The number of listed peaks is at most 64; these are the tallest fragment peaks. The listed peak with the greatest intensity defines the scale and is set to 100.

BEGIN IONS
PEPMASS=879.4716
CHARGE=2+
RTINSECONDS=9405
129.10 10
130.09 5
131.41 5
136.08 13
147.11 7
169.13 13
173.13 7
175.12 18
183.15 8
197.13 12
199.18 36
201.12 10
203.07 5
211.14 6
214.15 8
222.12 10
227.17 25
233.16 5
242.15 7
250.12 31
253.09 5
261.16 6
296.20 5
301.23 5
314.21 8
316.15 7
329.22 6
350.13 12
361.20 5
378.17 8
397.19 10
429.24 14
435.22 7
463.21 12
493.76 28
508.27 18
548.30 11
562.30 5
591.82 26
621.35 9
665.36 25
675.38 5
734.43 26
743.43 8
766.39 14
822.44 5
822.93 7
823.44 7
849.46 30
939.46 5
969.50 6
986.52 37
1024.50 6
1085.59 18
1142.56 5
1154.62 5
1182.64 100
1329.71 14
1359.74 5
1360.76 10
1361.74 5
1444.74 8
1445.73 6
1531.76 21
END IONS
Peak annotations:
* 169.13 = int PV-28
* 173.13 = int LS-28
* 175.12 = y1
* 197.13 = int PV
* 199.18 = a2
* 201.12 = int LS
* 203.07 = int SD
* 227.17 = b2
* 233.16 = int IF-28
* 253.09 = int HD
* 261.16 = int IF
* 296.20 = b3-18
* 314.21 = b3
* 316.15 = int LSD
* 350.13 = int SDF
* 361.20 = y2
* 429.24 = b4
* 493.76 = y7^2+
* 508.27 = y3
* 562.30 = int PVHDL
* 591.82 = y9^2+
* 621.35 = y4
* 665.36 = y10^2+
* 675.38 = int PVHDLI
* 734.43 = y5
* 766.39 = y12^2+
* 822.93 = y13^2+
* 849.46 = y6
* 969.50 = y7-17
* 986.52 = y7
* 1024.50 = b9
* 1085.59 = y8
* 1182.64 = y9
* 1329.71 = y10
* 1444.74 = y11
* 1531.76 = y12
Best match: LLSDFPVHDLIFWR
Confidence: secure
Theoretical neutral mass: 1756.9301 Da; Mass error: -0.8 ppm; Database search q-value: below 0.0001; Precursor neutral mass: 1756.929 Da

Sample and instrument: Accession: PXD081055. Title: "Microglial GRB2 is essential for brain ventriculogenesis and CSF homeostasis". The sample derives from Mus musculus. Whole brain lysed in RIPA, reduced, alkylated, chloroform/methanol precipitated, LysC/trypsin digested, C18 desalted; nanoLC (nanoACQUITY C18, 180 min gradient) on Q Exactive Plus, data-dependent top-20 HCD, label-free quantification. The protease here was trypsin. Fragment spectra were generated by HCD and measured on Q Exactive Plus.